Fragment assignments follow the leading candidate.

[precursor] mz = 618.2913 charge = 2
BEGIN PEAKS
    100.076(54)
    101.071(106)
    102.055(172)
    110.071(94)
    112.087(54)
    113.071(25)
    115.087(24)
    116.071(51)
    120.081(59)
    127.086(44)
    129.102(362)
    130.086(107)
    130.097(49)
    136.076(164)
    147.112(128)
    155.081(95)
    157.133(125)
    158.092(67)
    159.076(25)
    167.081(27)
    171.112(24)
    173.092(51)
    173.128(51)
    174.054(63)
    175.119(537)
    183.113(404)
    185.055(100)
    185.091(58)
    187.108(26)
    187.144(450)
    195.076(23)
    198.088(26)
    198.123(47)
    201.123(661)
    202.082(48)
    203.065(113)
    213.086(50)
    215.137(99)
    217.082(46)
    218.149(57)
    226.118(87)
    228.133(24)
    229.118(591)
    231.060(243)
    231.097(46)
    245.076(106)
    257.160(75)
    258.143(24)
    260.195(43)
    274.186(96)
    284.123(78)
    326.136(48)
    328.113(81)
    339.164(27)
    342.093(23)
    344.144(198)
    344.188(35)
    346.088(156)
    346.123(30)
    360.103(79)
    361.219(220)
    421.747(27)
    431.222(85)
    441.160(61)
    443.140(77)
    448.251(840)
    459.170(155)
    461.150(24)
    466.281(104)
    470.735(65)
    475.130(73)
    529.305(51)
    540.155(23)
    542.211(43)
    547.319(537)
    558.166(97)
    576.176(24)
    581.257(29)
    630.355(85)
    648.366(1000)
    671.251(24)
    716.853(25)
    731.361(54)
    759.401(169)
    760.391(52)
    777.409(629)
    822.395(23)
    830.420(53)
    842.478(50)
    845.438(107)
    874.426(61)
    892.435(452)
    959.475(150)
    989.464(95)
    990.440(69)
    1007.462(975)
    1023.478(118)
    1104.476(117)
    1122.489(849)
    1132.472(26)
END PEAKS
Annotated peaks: immonium E at 102.055, immonium R-17 at 112.087, y1-17 at 158.092, y1 at 175.119, internal VS at 187.108, a2 at 201.123, internal DD-28 at 203.065, internal ET-18 at 213.086, internal DE-28 at 217.082, b2 at 229.118, internal DD at 231.060, internal ET at 231.097, internal DE at 245.076, y2-17 at 257.160, y2 at 274.186, b3-18 at 326.136, internal DET-18 at 328.113, internal DDE-18 at 342.093, b3 at 344.144, y3-17 at 344.188, internal DDD at 346.088, internal DET at 346.123, internal DDE at 360.103, y3 at 361.219, y4-17 at 431.222, b4-18 at 441.160, y4 at 448.251, b4 at 459.170, internal DDET at 461.150, internal DDDE at 475.130, y5-18 at 529.305, y5 at 547.319, y6-18 at 630.355, y6 at 648.366, b6-18 at 671.251, y7-18 at 759.401, y7 at 777.409, y8-18 at 874.426, y8 at 892.435, y9-17 at 990.440, y9 at 1007.462, y10-18 at 1104.476, y10 at 1122.489
Candidate: LDDDETVSSVR 0.99
PTMs: none
Molecular formula: C49H82N14O23
Calculated monoisotopic mass: 1234.5677 Da
Share of listed intensity explained: 69%
Backbone bonds with an ion: 10 of 10
Measured neutral mass: 1234.568 Da
Residues the ladder does not order: none

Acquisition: Sample species: Drosophila melanogaster. Proteins were proteolysed with trypsin. Spectra were acquired by HCD fragmentation; the instrument was Q Exactive.